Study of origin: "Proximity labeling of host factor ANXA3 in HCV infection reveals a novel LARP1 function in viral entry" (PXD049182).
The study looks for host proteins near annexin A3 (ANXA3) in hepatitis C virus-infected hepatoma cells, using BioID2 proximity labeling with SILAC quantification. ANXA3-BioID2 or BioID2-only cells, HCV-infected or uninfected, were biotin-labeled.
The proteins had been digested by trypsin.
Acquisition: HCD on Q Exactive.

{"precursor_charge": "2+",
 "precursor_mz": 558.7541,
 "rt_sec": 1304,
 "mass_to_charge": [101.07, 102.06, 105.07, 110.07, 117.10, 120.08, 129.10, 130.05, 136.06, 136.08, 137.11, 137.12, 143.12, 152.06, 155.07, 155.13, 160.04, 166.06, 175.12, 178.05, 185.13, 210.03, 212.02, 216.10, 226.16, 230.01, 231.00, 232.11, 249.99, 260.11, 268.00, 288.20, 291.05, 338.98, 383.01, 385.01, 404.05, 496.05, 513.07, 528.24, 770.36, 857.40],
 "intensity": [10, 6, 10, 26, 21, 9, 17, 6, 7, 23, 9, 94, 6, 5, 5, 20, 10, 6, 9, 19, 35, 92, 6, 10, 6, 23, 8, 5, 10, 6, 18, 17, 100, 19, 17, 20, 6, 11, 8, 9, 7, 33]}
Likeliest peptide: VC[Carbamidomethyl]SELDNNR[Label:13C(6)15N(4)]
Confidence: moderate, 70%
Neutral mass: 1115.494 Da
Labelled peaks: y_1 (185.13), y_4 (528.24), y_6 (770.36), y_7 (857.40), b_2 (260.11), a_2 (232.11), E immonium (102.06)